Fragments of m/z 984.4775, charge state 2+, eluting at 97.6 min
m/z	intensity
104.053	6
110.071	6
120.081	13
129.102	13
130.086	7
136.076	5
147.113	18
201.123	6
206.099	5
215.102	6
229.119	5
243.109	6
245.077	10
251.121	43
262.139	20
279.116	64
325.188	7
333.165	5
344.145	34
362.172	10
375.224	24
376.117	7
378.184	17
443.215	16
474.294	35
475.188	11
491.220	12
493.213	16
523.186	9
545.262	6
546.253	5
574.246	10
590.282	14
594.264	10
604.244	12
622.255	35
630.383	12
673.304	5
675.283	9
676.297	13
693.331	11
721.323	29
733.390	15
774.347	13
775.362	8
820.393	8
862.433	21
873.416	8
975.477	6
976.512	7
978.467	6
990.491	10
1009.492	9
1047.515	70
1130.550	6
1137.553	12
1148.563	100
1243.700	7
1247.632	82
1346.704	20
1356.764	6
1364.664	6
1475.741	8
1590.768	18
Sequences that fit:
#1 MFVDEVVTGQECGVVLDK (prob. 0.99)
Mods: none | Chemical formula: C85H138N20O29S2 | Calculated monoisotopic mass: 1966.9380 Da | Precursor mass error: +1.2 ppm | Protein: Alanine--tRNA ligase, cytoplasmic (Aars1, Q8BGQ7) | Location: 514-531 | Protein's organism: Mus musculus | Precursor neutral mass: 1966.940 Da
Assignments:
imm. M	104.05
imm. F	120.08
y1-H2O	129.10
y1-NH3	130.09
y1	147.11
int(VT)	201.12
int(VD)	215.10
int(EV)	229.12
int(DE)	245.08
a2	251.12
y2	262.14
b2	279.12
int(VDE)	344.15
int(FVD)	362.17
y3	375.22
b3	378.18
int(VDEV)	443.22
y4	474.29
b4	493.21
a5	594.26
b5-H2O	604.24
b5	622.26
y6	630.38
a6	693.33
b6	721.32
y7	733.39
b7	820.39
y8	862.43
precursor-H2O²⁺	975.48
b9	978.47
y9	990.49
y10	1047.52
y11-H2O	1130.55
y11	1148.56
y12	1247.63
y13	1346.70
y14	1475.74
y15	1590.77

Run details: The material is from Mus musculus. Sample details: strain: C57BL/10J; extract: SDS lysate, MED FASP LysC and trypsin digest. The digestion used trypsin. Which instrument and fragmentation? Q Exactive HF and HCD.